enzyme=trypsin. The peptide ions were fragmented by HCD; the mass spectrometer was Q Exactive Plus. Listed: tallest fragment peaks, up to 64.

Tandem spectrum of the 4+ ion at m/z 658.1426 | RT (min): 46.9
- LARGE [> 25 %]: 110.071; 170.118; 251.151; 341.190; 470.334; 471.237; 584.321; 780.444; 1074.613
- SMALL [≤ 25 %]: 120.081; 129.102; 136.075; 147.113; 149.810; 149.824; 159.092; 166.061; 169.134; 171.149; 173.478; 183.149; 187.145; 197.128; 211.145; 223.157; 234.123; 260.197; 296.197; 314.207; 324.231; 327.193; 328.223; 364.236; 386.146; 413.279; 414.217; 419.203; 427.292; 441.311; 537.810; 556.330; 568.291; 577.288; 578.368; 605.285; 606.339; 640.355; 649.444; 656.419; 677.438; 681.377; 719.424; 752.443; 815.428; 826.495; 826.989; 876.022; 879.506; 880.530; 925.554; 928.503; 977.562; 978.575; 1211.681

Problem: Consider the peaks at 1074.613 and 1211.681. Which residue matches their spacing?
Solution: Here the gap is 137.068, a match for histidine (H) with its residue mass of 137.059.

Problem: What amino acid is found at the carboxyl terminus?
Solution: Lysine, i.e. K.

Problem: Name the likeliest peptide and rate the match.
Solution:
1. LHYGLPVVVK[hydroxyisobutyryl]LLHPPSHWPLIK 90%

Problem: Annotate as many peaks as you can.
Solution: imm. H 110.071 | y1-H2O 129.102 | imm. Y 136.075 | y1 147.113 | imm. W 159.092 | internal PV-CO 169.134 | internal LP-CO 183.149 | y3^2+ 187.145 | internal PV 197.128 | internal LP 211.145 | a2 223.157 | b2 251.151 | y2 260.197 | internal PVV 296.197 | internal VK[hydroxyisobutyryl] 314.207 | internal PLI 324.231 | internal K[hydroxyisobutyryl]L 328.223 | b6^2+ 341.190 | internal LLH 364.236 | internal VVK[hydroxyisobutyryl] 413.279 | b3 414.217 | internal HPPS 419.203 | internal VK[hydroxyisobutyryl]L 427.292 | internal K[hydroxyisobutyryl]LL 441.311 | y4 470.334 | b4 471.237 | y9^2+ 537.810 | a5 556.330 | internal K[hydroxyisobutyryl]LLH 578.368 | b5 584.321 | internal PPSHW 605.285 | y10^2+ 606.339 | y5 656.419 | b6 681.377 | y12^2+ 719.424 | a7 752.443 | b7 780.444 | y13^2+ 826.495 | b14^2+ 826.989 | y14^2+ 876.022 | b8 879.506 | y15^2+ 925.554 | y8 977.562 | b9 978.575 | y9 1074.613 | y10 1211.681

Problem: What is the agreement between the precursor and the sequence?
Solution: The calculated m/z comes out at 658.1400, for an error of +4.0 ppm.

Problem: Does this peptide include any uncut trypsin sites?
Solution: Count: 0.